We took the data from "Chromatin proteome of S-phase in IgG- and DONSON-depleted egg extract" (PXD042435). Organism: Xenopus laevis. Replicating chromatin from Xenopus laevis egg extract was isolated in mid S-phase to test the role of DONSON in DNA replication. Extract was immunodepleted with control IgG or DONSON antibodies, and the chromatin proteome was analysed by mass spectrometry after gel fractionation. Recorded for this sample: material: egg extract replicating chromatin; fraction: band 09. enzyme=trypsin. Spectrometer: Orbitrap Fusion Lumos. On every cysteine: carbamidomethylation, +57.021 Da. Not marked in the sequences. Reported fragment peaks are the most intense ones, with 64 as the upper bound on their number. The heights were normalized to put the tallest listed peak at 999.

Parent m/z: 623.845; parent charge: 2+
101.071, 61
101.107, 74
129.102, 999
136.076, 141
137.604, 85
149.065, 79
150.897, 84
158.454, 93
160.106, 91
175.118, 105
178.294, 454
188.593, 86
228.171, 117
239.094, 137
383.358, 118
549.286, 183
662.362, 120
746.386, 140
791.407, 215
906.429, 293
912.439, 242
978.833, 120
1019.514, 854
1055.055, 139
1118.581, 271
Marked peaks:
- y1, 175.118
- y5, 662.362
- y6, 791.407
- y7, 906.429
- y8, 1019.514
- y9, 1118.581
- b2, 228.171
- a1, 101.107
Proposed peptide: KVLDELTLCR, probability 0.99
Modified residues: only the fixed ones
Calculated mass: 1245.6751 Da
Bond coverage: 6 of 9
Order taken from the database: L6-C9